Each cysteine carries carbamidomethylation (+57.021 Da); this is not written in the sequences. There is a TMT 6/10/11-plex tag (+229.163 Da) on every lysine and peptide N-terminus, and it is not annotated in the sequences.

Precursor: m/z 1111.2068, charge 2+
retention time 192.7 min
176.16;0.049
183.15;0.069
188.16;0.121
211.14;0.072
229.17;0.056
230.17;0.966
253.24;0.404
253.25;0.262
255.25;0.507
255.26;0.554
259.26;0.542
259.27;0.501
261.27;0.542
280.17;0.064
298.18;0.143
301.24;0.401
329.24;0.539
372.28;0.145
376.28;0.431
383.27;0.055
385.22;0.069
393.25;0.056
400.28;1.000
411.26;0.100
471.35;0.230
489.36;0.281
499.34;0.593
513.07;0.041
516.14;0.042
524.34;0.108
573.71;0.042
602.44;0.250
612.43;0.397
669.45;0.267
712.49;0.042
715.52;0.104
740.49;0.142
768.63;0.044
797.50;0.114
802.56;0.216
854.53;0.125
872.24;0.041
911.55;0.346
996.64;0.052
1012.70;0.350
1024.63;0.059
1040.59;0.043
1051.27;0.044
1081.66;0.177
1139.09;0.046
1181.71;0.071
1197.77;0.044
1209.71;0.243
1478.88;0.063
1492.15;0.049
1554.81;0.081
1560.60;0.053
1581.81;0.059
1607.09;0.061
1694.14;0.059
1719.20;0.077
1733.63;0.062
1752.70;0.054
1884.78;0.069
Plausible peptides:
- VAVLGAGGGIGQPLSLLLK - firm, 99%
Mods: only the fixed ones
Error: +0.7 ppm
Share of listed intensity explained: 63%
Protein: Malate dehydrogenase (MGAL_10B042068, A0A8B6C2Y2)
Peak assignments:
m/z 376.28: y1
m/z 489.36: y2
m/z 602.44: y3
m/z 715.52: y4
m/z 802.56: y5
m/z 1012.70: y7
m/z 1197.77: y9
m/z 329.24: b1
m/z 400.28: b2
m/z 499.34: b3
m/z 612.43: b4
m/z 669.45: b5
m/z 740.49: b6
m/z 797.50: b7
m/z 854.53: b8
m/z 911.55: b9
m/z 1024.63: b10
m/z 1081.66: b11
m/z 1209.71: b12
m/z 301.24: a1
m/z 372.28: a2
m/z 471.35: a3
m/z 712.49: a6
m/z 996.64: a10
m/z 183.15: internal PL-CO
m/z 211.14: internal PL
m/z 280.17: internal PLS-H2O
m/z 298.18: internal PLS
m/z 411.26: internal PLSL
m/z 524.34: internal PLSLL
m/z 230.17: whole tag

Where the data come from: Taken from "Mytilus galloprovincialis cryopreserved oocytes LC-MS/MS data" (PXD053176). In terms of species, the sample is from Mytilus galloprovincialis. Conditions of this sample: material: oocytes; multiplexed conditions: seawater control, DMSO 1.5 M, ethylene glycol 1.5 M, each cryoprotectant with flash freezing or monitored slow freezing; fraction: 8. Protease: trypsin. The mass spectrometer used for acquisition was LTQ Orbitrap Elite.